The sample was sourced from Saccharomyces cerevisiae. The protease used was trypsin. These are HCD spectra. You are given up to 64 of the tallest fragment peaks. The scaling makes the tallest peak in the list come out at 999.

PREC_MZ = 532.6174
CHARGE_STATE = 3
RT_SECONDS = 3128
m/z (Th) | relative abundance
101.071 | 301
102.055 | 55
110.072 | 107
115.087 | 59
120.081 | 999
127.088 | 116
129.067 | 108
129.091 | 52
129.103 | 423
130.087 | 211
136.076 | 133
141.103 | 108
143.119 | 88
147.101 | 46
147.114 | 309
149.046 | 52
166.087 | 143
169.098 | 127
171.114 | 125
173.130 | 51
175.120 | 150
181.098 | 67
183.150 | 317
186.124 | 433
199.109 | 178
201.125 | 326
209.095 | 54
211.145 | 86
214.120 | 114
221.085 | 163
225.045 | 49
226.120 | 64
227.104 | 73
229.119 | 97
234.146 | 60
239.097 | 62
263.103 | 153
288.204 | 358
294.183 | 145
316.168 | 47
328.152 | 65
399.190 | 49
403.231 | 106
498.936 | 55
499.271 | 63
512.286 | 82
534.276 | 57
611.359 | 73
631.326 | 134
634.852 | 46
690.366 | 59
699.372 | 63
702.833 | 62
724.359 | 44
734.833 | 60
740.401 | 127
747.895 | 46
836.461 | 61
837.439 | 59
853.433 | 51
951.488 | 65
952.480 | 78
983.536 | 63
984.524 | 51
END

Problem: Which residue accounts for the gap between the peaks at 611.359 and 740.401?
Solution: Here the gap is 129.042, a match for glutamate (E) with its residue mass of 129.043.

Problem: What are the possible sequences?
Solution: TPETAIDKEVFAFK (confidence 99%)

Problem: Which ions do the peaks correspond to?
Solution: 120.081 is immonium F, 129.103 is y1-H2O, 147.114 is y1, 130.087 is y1-NH3, 199.109 is b2, 294.183 is y2, 740.401 is y6, 171.114 is a2, 512.286 is y4, 611.359 is y5, 181.098 is b2-H2O, 328.152 is b3, 699.372 is y12++, 499.271 is y13+++ 13C, 690.366 is y12-H2O++, 498.936 is y13+++, 102.055 is immonium E, 399.190 is int. PETA, 747.895 is y13++, 634.852 is y11++